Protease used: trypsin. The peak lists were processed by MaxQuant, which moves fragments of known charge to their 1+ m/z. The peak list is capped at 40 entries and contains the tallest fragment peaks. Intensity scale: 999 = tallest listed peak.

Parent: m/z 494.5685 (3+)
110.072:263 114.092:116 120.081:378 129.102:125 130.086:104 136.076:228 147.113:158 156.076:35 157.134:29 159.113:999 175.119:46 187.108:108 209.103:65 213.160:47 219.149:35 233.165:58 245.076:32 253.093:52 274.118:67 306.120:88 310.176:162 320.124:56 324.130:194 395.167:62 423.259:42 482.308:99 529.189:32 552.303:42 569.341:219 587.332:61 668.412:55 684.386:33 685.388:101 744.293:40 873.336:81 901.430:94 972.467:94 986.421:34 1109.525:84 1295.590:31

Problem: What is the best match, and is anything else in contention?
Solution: SVADHASFDELYK
Confidence in the match: 99%

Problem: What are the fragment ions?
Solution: a2 = 159.113; F immonium = 120.081; H immonium = 110.072; Y immonium = 136.076; internal ADH = 324.130; y2 = 310.176; y1 = 147.113; y1-18 = 129.102; b2 = 187.108; y1-17 = 130.086; y7 = 901.430; y8 = 972.467; y9 = 1109.525; internal HA = 209.103; internal ADHA = 395.167; internal DH = 253.093; y3 = 423.259; y4 = 552.303; internal DE = 245.076; y11 = 1295.590

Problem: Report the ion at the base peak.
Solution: The identity of the m/z 159.113 peak is a2: the first 2 residues (SV), charge 1+, minus CO.